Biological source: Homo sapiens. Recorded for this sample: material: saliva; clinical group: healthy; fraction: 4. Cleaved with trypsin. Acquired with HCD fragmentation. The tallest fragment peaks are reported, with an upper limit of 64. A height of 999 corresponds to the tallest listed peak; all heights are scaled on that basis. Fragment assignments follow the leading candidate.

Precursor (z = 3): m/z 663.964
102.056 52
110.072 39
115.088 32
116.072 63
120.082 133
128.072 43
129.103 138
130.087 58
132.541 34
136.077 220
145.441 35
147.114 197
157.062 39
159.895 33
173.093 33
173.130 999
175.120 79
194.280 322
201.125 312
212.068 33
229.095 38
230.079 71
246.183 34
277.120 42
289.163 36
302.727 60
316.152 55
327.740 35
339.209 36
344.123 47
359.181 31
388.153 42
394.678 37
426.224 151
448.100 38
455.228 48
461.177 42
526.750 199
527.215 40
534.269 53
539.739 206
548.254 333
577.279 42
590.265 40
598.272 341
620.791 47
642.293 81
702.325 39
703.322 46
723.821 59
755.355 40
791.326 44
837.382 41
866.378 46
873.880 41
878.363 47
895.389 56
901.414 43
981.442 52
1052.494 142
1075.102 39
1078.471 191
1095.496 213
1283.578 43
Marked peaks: 173.130 a(2), 598.272 y(5), 548.254 y(9)^2, 201.125 b(2), 136.077 Imm-Y, 1095.496 y(9), 539.739 y(9)-17^2, 1078.471 y(9)-17, 426.224 y(3), 642.293 y(11)^2, 175.120 y(1), 230.079 internal-DN, 723.821 y(12)^2, 895.389 b(8), 316.152 b(3), 102.056 Imm-E, 878.363 b(8)-17, 344.123 internal-DNN, 1283.578 y(11), 527.215 b(5)-17, 590.265 y(10)-17^2, 110.072 Imm-H, 229.095 internal-NN, 289.163 y(2)
Suggested sequence: SLDNNYSTPN[Deamidated]ERGDHNR, probability 90%; alternatively SLDNNYSTPNER[Deamidated]GDHNR, probability 5%
Mods: deamidation on N10; Chemical formula: C79H120N28O33